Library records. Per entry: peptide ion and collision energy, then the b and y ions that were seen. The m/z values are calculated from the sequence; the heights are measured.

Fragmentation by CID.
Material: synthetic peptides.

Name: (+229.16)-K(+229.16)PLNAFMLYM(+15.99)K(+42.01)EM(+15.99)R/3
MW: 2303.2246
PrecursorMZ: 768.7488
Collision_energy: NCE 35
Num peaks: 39
294.218 11 b1^2
322.154 8 y2
384.673 1 y5^2
399.286 9 b3^2
451.197 5 y3
456.308 40 b4^2
466.204 6 y6^2
491.826 35 b5^2
522.746 3 y7^2
565.360 70 b6^2
587.428 28 b1
588.267 8 y8^2
621.302 11 y4
630.881 100 b7^2
661.801 2 y9^2
684.481 3 b2
687.423 77 b8^2
697.319 5 y10^2
768.954 7 b9^2
797.565 4 b3
810.883 13 y12^2
842.472 22 b10^2
859.409 6 y13^2
911.608 5 b4
927.525 18 b11^2
931.401 37 y6
982.645 14 b5
992.046 42 b12^2
1044.485 27 y7
1065.564 15 b13^2
1129.713 9 b6
1175.526 12 y8
1260.754 9 b7
1322.594 4 y9
1373.838 6 b8
1393.631 2 y10
1507.674 1 y11
1536.901 2 b9
1717.811 2 y13

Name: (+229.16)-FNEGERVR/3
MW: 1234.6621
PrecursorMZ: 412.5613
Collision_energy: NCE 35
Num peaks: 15
175.119 18 y1
215.648 13 y3^2
274.187 10 y2
280.169 1 y4^2
308.680 100 y5^2
373.201 3 y6^2
377.239 11 b1
430.288 13 y3
481.748 25 b6^2
491.282 26 b2
531.282 17 b7^2
616.353 2 y5
620.324 32 b3
677.346 3 b4
806.388 3 b5

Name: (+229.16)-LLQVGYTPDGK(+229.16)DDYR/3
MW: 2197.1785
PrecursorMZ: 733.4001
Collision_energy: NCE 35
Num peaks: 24
338.182 58 y2
343.254 5 b1
453.209 7 y3
456.338 4 b2
491.761 35 y6^2
568.236 1 y4
584.397 8 b3
597.801 4 y8^2
648.325 2 y9^2
683.465 8 b4
740.487 5 b5
758.367 5 y11^2
807.902 3 y12^2
871.931 3 y13^2
873.496 23 b12^2
903.550 6 b6
925.494 1 y5
928.473 8 y14^2
931.009 100 b13^2
982.516 2 y6
1004.598 6 b7
1012.541 8 b14^2
1194.595 3 y8
1216.677 17 b9